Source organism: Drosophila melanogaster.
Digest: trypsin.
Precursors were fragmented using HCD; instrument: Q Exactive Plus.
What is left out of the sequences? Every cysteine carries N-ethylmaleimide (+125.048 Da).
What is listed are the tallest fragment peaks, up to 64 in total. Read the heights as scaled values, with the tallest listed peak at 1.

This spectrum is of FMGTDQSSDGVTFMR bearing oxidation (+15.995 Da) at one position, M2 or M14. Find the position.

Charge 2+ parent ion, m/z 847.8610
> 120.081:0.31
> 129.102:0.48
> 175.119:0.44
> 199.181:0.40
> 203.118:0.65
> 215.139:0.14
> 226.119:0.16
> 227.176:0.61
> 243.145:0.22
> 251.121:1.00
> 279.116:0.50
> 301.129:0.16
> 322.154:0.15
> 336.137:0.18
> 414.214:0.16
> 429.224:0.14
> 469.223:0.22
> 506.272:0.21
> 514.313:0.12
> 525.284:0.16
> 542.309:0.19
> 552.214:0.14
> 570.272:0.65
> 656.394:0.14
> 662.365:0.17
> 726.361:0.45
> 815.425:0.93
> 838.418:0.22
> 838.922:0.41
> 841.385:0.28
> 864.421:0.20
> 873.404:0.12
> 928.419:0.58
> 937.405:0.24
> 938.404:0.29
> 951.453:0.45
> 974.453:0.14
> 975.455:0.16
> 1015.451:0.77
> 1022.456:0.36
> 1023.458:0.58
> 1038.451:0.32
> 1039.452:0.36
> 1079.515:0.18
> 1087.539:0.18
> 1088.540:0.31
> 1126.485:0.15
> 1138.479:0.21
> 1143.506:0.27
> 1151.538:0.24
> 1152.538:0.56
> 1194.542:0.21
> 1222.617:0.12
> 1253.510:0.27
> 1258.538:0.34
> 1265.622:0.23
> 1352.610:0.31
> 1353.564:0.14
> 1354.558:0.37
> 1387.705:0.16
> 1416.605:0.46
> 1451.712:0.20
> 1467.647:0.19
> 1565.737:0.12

y4 at 570.272, y8 at 928.419 and y9 at 1015.451: consistent with M14, not with M2. FMGTDQSSDGVTFM(+15.99)R, with M14 as the site.

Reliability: very high
Fragment matches:
- 251.121: a2
- 1015.451: y9
- 570.272: y4
- 928.419: y8
- 279.116: b2
- 1416.605: y13
- 726.361: y6
- 951.453: y9-CH4SO
- 175.119: y1
- 1258.538: y11
- 120.081: imm. F
- 1352.610: y13-CH4SO
- 841.385: y7
- 1143.506: y10
- 469.223: y3
- 506.272: y4-CH4SO
- 1194.542: y11-CH4SO
- 864.421: y8-CH4SO
- 336.137: b3
- 1079.515: y10-CH4SO
- 662.365: y6-CH4SO
- 322.154: y2
- 1126.485: y10-NH3
- 552.214: b5
Probably mixed in: KNWILTGSDDM(+15.99)QIR [z=2] - b2 243.145, b3 429.224, b4 542.309, y8 937.405, y9 1038.451, y10 1151.538